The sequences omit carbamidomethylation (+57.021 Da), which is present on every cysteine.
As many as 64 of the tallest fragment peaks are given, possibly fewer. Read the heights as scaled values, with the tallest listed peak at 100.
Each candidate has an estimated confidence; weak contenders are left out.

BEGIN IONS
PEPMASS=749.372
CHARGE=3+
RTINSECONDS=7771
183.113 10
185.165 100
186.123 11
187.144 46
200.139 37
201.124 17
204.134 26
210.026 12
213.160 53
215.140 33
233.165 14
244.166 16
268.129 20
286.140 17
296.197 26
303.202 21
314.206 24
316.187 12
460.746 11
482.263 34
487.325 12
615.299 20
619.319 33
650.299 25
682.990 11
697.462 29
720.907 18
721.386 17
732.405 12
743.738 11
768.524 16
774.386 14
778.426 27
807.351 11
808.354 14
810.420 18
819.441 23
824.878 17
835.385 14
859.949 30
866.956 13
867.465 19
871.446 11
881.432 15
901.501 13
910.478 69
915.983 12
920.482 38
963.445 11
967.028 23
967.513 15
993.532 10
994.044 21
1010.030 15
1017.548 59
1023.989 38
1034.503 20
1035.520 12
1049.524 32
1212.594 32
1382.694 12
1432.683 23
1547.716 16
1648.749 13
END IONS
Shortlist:
1) AKPSTLTDGYYETSIHSFTK: near certain
PTMs: none; Elemental formula: C101H152N24O34; Intensity explained: 34%; Cleavages seen: 13 of 19; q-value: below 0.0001; Protein match: Xanthine phosphoribosyltransferase (xpt, Q99WJ1); Taxon: Staphylococcus aureus; Precursor neutral mass: 2245.094 Da; Order not shown by the fragments: A1-K2, P3-T5, S17-K20
Assigned peaks: 183.113 -> b2-17, 200.139 -> b2, 268.129 -> internal-PST-18, 286.140 -> internal-PST, 316.187 -> internal-TLT, 460.746 -> y8(2+), 482.263 -> y4, 615.299 -> internal-PSTLTD, 619.319 -> y5, 682.990 -> y18(3+), 732.405 -> y6, 819.441 -> y7, 824.878 -> y14(2+), 871.446 -> b9, 881.432 -> y15(2+), 920.482 -> y8, 1023.989 -> y18(2+), 1034.503 -> b10, 1049.524 -> y9, 1212.594 -> y10, 1432.683 -> y12, 1547.716 -> y13, 1648.749 -> y14
Another precursor seems to contribute: LVTITYNGKDKDEAPIALVGK/3 at m/z 749.08, with 204.134 -> y2, 213.160 -> b2, 303.202 -> y3, 314.206 -> b3, 487.325 -> y5, 697.462 -> y7

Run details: The specimen is from Staphylococcus aureus. The proteins underwent trypsin digestion.